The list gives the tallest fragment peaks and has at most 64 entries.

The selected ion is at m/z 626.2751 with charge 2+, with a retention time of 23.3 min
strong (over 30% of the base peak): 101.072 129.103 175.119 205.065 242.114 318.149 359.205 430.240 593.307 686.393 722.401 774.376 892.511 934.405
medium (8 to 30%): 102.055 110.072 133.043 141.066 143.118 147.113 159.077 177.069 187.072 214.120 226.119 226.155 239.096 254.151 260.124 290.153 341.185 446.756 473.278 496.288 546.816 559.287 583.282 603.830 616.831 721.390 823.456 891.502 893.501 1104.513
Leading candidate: M[Oxidation]GLC[Carbamidomethyl]SQEAPSR
Chance of being right: 0.99
Lower-ranked matches: -
Elemental formula: C48H82N16O19S2
Calculated mass: 1250.5384 Da
Precursor mass error: -2.2 ppm
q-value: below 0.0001
Protein match: 3-dehydroquinate synthase (aroB, A1B1J4)
Residues: 285-295
Organism: Paracoccus denitrificans
Order not shown by the fragments: S5-Q6, P9-S10
Assignments: 101.072: imm Q, 102.055: imm E, 133.043: imm C(cam), 141.066: b2-64, 175.119: y1, 177.069: a2, 205.065: b2, 254.151: b3-64, 290.153: a3, 318.149: b3, 359.205: y3, 430.240: y4, 559.287: y5, 774.376: y7, 934.405: y8, 1104.513: y10

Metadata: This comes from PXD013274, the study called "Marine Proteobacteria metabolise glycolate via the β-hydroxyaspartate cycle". Source organism: Paracoccus denitrificans PD1222. The sample: strain: PD1222; material: cells; time: mid-exponential phase; extract: SDS lysate, tryptic peptides (SP3). For digestion, trypsin was used. Source instrument: Q Exactive.